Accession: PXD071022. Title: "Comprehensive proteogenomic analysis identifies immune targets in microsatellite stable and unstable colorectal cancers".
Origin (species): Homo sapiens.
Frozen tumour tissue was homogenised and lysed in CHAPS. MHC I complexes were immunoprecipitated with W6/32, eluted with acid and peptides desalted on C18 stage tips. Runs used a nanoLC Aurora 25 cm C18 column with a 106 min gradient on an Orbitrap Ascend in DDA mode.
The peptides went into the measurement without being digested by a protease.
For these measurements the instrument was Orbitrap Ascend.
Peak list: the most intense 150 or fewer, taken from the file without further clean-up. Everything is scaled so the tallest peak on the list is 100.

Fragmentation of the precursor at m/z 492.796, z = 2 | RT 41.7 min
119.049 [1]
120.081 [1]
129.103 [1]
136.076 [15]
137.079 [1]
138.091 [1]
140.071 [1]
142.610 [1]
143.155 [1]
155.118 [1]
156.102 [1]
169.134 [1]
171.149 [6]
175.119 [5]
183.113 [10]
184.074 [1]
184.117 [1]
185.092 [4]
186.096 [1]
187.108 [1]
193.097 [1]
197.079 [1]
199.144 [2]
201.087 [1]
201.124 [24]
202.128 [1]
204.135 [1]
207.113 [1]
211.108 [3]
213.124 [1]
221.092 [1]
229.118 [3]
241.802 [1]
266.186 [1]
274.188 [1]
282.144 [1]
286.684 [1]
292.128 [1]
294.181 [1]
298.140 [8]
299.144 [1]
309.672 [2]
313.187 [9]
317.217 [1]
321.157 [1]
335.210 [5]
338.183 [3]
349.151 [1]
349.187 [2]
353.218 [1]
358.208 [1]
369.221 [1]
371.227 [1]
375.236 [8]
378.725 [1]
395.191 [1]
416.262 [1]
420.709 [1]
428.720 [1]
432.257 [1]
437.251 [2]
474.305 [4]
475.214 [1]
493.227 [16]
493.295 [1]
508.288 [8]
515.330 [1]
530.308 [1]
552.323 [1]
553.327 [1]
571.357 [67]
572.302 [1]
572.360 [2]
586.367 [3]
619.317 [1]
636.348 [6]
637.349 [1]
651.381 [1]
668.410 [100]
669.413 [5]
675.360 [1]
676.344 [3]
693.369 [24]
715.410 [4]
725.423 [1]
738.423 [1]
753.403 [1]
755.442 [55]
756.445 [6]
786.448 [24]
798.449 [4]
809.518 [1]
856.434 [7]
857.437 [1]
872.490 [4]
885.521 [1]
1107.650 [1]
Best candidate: VVAEAVIQR
ID confidence: 90%
Mods: none; Chemical formula: C43H77N13O13; Explained intensity: 10%; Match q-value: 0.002
Peak identities: a2 = 171.149, y1 = 175.119, b2 = 199.144, y6^2 = 358.208, y3 = 416.262, y4 = 515.330, y5 = 586.367, y6 = 715.410, y7 = 786.448, y8 = 885.521
Probably mixed in: GAYGQAVRY (2+), giving b3 = 292.128, y2 = 338.183, b4 = 349.151, y3 = 437.251, y4 = 508.288, y5 = 636.348, y6 = 693.369, y7 = 856.434